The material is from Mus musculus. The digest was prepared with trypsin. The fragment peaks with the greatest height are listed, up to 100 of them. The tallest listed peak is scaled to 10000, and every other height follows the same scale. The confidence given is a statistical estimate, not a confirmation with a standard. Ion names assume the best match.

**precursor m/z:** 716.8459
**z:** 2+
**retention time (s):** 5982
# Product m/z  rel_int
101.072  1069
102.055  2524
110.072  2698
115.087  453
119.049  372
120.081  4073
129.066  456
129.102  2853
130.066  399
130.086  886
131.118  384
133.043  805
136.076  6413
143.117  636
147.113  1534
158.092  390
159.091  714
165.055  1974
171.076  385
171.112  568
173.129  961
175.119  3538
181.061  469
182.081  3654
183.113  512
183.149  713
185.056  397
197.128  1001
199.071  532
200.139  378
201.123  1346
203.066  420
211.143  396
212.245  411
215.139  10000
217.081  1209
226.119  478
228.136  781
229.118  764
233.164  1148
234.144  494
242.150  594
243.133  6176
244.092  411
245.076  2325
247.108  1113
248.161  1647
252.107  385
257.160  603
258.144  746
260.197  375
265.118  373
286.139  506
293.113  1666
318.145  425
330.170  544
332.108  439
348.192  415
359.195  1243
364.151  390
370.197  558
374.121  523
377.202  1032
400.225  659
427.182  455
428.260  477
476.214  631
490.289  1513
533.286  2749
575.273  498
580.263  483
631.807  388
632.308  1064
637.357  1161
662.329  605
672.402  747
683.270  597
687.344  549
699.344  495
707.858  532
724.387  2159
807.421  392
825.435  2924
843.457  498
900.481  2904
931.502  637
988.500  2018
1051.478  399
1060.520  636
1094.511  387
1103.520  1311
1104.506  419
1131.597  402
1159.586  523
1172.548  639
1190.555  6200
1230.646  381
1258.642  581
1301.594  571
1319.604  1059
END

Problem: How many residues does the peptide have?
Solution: Residue count: 12.

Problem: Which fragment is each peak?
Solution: y_1 +K at 147.113, y_2 +T at 248.161, y_3 +E at 377.202, y_4 +L at 490.289, y_5 +F at 637.357, y_6 +S at 724.387, y_7 +T at 825.435, y_8 +Y at 988.500, y_9 +D at 1103.520, y_10 +S at 1190.555, y_11 +E at 1319.604, b_2 +LE at 243.133, b_3 +S at 330.170, y_1-H2O at 129.102, y_1-NH3 at 130.086, y_3-H2O at 359.195, y_7-H2O at 807.421, y_10-H2O at 1172.548, y_11-H2O at 1301.594, b_4-H2O at 427.182, a_2 at 215.139, int(SD-H2O) at 185.056, int(ES-H2O) at 199.071, int(SD) at 203.066, int(ES) at 217.081, int(YT-H2O) at 247.108, int(YT) at 265.118, int(ESD) at 332.108, int(SFL) at 348.192, imm(E) at 102.055, imm(F) at 120.081, imm(Y) at 136.076

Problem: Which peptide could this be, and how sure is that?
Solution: LESDYTSFLETK - 99%

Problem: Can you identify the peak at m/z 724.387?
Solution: The peak at m/z 724.387 is assigned to y_6, which represents the last 6 residues (SFLETK), charge 1+.

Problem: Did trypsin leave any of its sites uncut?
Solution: None were missed.